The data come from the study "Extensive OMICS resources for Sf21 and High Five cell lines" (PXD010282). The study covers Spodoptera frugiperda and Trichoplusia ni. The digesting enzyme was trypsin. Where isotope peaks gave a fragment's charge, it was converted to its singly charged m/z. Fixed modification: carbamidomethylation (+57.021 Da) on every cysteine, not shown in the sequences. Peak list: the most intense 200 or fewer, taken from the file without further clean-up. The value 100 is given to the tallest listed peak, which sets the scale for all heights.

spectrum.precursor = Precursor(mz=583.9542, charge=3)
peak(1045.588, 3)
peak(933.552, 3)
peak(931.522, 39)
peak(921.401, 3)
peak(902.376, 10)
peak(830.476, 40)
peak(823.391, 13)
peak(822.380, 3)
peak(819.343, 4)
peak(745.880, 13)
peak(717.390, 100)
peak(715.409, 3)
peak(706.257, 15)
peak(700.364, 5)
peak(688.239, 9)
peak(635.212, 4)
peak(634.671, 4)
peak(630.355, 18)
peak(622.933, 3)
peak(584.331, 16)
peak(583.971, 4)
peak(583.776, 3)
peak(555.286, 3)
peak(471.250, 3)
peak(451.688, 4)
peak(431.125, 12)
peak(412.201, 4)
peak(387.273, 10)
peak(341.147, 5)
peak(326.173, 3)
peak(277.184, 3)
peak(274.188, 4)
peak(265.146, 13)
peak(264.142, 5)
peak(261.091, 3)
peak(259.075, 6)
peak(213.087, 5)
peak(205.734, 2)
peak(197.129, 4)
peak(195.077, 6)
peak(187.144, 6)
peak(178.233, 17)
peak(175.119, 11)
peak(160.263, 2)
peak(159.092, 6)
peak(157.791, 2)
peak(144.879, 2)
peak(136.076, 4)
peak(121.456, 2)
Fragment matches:
717.390 y6
830.476 y7
931.522 y8
630.355 y5
706.257 b6
431.125 b4-18
175.119 y1
902.376 b8-18
387.273 y3
688.239 b6-18
259.075 b2-18
159.092 imm. W
213.087 b2-64
700.364 y6-17
819.343 b7
274.188 y2
635.212 b5
Rank 1: EM(+15.99)GDWALTLSNELVR (99%)
Modifications: oxidation on M2
Formula: C75H120N20O26S
Calculated monoisotopic mass: 1748.8403 Da
Precursor error: +0.2 ppm
Share of listed intensity explained: 64%
Bonds covered: 9 of 14
Protein match: Piwi-like protein Siwi (LOC113497222, A0A7E5VWI4)
Residues: 477-491
Organism: Trichoplusia ni
Residues the ladder does not order: E1-W5, N11-E12